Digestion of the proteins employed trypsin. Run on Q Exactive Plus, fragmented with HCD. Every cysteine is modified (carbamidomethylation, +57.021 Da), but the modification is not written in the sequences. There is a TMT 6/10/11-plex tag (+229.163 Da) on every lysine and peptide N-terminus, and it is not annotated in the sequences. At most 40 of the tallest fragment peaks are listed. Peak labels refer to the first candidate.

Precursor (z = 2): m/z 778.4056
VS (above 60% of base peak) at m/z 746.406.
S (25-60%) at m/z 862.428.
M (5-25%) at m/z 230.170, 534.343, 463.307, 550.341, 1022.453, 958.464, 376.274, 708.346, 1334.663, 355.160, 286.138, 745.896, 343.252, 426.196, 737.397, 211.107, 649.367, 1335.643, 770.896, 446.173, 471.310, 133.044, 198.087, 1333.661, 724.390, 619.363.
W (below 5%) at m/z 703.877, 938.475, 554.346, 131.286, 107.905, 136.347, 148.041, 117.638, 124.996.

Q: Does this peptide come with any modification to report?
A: Yes, namely oxidation on M3.

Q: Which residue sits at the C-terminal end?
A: K (lysine).

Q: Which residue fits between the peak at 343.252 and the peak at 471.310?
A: Spacing 128.058 -> glutamine (Q), residue mass 128.059.

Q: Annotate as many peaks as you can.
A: 746.406 = precursor-CH4SO++ | 230.170 = tag ion | 534.343 = y3 | 1022.453 = b7 | 958.464 = b7-CH4SO | 376.274 = y1 | 343.252 = b1 | 649.367 = y4 | 471.310 = b2 | 554.346 = b3-CH4SO

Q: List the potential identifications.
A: LQM[Oxidation]SSDDGTK
How sure: secure
Lower-ranked matches: none close

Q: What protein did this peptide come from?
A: Alpha-1-syntrophin (SNTA1, A0A8V0ZGJ3), residues 432 to 441.

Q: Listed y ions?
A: y1, y3 and y4.

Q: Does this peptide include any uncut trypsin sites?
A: Count: 0.